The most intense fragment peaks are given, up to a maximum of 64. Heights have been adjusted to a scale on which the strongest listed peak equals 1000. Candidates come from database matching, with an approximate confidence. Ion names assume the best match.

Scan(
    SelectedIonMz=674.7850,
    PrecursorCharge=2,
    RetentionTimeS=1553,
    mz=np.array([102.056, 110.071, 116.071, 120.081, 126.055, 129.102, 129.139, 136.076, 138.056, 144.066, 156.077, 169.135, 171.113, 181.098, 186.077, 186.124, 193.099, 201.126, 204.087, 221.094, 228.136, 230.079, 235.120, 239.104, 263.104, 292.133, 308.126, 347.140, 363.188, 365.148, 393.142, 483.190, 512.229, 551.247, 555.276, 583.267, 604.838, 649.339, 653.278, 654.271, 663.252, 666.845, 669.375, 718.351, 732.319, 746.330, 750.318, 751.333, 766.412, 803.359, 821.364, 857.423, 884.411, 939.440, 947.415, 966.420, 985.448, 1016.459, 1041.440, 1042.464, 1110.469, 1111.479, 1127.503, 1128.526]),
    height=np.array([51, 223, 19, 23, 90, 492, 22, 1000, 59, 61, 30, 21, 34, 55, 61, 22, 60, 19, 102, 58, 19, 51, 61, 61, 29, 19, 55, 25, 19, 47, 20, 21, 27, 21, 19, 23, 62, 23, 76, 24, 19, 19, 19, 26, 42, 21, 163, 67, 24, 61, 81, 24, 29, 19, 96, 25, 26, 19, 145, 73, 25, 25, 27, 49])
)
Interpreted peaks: 239.104 -> y2 | 653.278 -> y6 | 750.318 -> y7 | 821.364 -> y8 | 1041.440 -> y10 | 308.126 -> b3 | 365.148 -> b4 | 947.415 -> b10 | 1110.469 -> b11 | 221.094 -> y2-H2O | 347.140 -> b4-H2O | 235.120 -> internal PH | 292.133 -> internal GYA | 512.229 -> internal PHGGY | 110.071 -> H immonium | 136.076 -> Y immonium | 1111.479 -> b11 isotope
Top candidate: SGYGYAPHGGYYG
Confidence: near certain
Next best: nothing close
Modified residues: none | Elemental formula: C63H77N15O19 | Mass error: +2.5 ppm | Share of listed intensity explained: 51% | Backbone bonds with an ion: 7 of 12 | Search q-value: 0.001

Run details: In terms of species, the sample is from Diaphorina citri. Peptides extracted with phenol, chloroform/methanol or TCA/acetone methods, separated by centrifugal ultrafiltration, desalted, and analysed by high-resolution LC-MS/MS on an Orbitrap Fusion Lumos. No digest: the peptides were measured without adding a protease. The instrument used was Orbitrap Fusion Lumos.